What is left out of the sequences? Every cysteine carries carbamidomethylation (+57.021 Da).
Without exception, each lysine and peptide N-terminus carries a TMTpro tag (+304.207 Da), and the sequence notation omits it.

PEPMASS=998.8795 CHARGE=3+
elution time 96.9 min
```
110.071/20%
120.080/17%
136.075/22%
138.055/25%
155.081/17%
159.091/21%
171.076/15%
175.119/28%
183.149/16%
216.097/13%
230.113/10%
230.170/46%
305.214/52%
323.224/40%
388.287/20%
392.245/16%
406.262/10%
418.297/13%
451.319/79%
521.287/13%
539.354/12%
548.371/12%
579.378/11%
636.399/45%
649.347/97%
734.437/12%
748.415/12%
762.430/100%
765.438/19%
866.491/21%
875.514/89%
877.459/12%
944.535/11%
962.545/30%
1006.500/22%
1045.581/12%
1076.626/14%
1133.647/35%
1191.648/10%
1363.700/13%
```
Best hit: SEQLLSTQGDASQVIGPLTEGQK
Confidence in the match: 99%
Calculated mass: 2993.6166 Da | Mass error: +0.0 ppm | Bonds covered: 15 of 22 | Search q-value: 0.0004 | Source protein: Conserved oligomeric Golgi complex subunit 5 (Cog5, Q8C0L8) | Location: 522-544 | Taxon: Mus musculus | Precursor neutral mass: 2993.617 Da | Residues the ladder does not order: T7-Q8, G9-D10, A11-I15, P17-L18
Interpreted peaks: 451.319 (y_1), 579.378 (y_2), 636.399 (y_3), 765.438 (y_4), 866.491 (y_5), 1076.626 (y_7), 1133.647 (y_8), 392.245 (b_1), 521.287 (b_2), 649.347 (b_3), 762.430 (b_4), 875.514 (b_5), 962.545 (b_6), 1191.648 (b_8), 1363.700 (b_10), 748.415 (y_4-NH3), 944.535 (b_6-H2O), 1045.581 (b_7-H2O), 734.437 (a_4), 155.081 (internal-GP), 216.097 (internal-SQ), 230.113 (internal-TQ), 305.214 (tag ion)

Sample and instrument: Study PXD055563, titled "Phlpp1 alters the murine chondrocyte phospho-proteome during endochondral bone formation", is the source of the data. Sample source (organism): Mus musculus. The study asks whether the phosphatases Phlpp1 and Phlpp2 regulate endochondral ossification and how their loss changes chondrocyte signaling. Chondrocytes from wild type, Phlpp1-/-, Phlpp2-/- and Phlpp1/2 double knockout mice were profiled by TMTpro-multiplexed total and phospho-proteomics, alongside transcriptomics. The sample: material: chondrocytes; extract: total protein (unenriched); fraction: 01. Proteolytic enzyme: trypsin. Acquisition instrument: Orbitrap Fusion Lumos.